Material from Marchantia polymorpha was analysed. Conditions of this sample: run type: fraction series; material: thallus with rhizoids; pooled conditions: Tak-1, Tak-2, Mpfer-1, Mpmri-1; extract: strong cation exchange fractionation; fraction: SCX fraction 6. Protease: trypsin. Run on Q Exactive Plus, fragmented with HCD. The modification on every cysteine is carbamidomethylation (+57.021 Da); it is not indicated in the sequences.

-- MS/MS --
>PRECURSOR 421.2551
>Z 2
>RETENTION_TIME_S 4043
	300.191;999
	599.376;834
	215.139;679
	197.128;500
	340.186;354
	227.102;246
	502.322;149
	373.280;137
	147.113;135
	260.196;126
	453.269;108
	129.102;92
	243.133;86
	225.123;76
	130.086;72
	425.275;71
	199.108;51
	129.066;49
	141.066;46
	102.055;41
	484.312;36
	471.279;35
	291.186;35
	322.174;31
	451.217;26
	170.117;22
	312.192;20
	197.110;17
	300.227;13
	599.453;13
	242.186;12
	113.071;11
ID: ELPELLK
Est. probability: 50%
Runners-up: EIPELLK 50%
The sequence fits with Ile and with Leu.
Assignments (first sequence): y5(2+) (300.191), y5 (599.376), a2 (215.139), b3 (340.186), internal PE (227.102), y4 (502.322), y3 (373.280), y1 (147.113), y2 (260.196), internal LPEL (453.269), y1-H2O (129.102), b2 (243.133), b2-H2O (225.123), y1-NH3 (130.086), internal PE-CO (199.108), a1 (102.055), y4-H2O (484.312), y5-H2O(2+) (291.186), b3-H2O (322.174), b4-H2O (451.217), a3 (312.192), y2-H2O (242.186)